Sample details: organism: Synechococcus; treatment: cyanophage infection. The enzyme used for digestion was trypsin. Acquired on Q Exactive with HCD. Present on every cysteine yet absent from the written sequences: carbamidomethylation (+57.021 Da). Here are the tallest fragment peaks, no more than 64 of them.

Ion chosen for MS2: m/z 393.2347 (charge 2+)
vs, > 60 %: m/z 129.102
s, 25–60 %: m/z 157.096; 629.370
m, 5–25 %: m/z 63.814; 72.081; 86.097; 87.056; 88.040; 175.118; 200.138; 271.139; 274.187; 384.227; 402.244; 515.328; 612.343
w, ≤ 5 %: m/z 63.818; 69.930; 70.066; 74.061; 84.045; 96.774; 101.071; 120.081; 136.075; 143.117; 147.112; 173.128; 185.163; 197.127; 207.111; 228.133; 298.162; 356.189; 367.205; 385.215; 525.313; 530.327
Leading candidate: GVNLQVR, probability 99%
PTMs: none; Formula: C33H60N12O10; Monoisotopic mass: 784.4555 Da; Bonds covered: 5 of 6; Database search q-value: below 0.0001; Residues the ladder does not order: G1-V2
Assigned peaks:
imm V	72.081
imm Q-NH3	84.045
imm L/I	86.097
imm N	87.056
imm Q	101.071
a2	129.102
b2	157.096
y1	175.118
internal NL-CO	200.138
internal NL	228.133
b3	271.139
y2	274.187
internal NLQ	356.189
b4	384.227
y3-NH3	385.215
y3	402.244
y4	515.328
y5-NH3	612.343
y5	629.370